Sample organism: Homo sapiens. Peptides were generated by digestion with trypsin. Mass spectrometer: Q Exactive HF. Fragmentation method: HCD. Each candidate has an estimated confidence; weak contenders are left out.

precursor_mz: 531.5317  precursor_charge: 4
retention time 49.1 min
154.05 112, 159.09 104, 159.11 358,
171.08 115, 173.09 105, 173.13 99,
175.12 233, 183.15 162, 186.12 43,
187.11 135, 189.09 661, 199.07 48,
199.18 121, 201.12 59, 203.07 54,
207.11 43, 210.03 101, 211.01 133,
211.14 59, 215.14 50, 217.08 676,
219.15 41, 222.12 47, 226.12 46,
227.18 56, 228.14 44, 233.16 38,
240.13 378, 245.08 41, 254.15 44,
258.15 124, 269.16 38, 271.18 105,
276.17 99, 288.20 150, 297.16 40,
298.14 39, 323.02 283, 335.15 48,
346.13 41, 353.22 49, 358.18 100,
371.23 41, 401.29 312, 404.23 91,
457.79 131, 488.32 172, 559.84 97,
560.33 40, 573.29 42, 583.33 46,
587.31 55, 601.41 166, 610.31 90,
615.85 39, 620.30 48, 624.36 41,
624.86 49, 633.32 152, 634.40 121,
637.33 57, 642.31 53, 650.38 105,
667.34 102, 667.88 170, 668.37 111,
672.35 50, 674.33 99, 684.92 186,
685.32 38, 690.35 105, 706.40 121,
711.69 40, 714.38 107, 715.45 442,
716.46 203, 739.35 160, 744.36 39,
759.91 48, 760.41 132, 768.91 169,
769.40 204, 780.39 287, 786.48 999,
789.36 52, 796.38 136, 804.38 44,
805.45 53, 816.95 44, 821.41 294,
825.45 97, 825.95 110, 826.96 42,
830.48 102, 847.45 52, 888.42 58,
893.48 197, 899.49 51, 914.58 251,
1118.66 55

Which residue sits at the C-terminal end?
The residue is arginine (R).

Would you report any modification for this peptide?
No, nothing to report.

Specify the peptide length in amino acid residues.
A total of 19 residues.

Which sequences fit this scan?
SEEKISDSEGFKANLSLLR
Confidence: 99%

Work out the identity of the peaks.
173.13 internal-IS-CO; 175.12 y1; 189.09 a2; 199.07 b2-H2O; 199.18 internal-LL-CO; 201.12 internal-IS; 203.07 internal-SD; 217.08 b2; 227.18 internal-LL; 228.14 internal-NL; 240.13 internal-EK-H2O; 258.15 internal-EK; 271.18 y2-NH3; 276.17 internal-FK; 288.20 y2; 346.13 b3; 353.22 internal-EKI-H2O; 371.23 internal-EKI; 401.29 y3; 404.23 internal-GFKA; 457.79 y8++; 488.32 y4; 559.84 y10++; 587.31 b5; 601.41 y5; 615.85 y11-NH3++; 624.36 y11++; 624.86 y11++ isotope; 667.88 y12++; 674.33 b6; 715.45 y6; 759.91 y14-H2O++; 768.91 y14++; 786.48 y7; 789.36 b7; 825.45 y15++; 914.58 y8; 1118.66 y10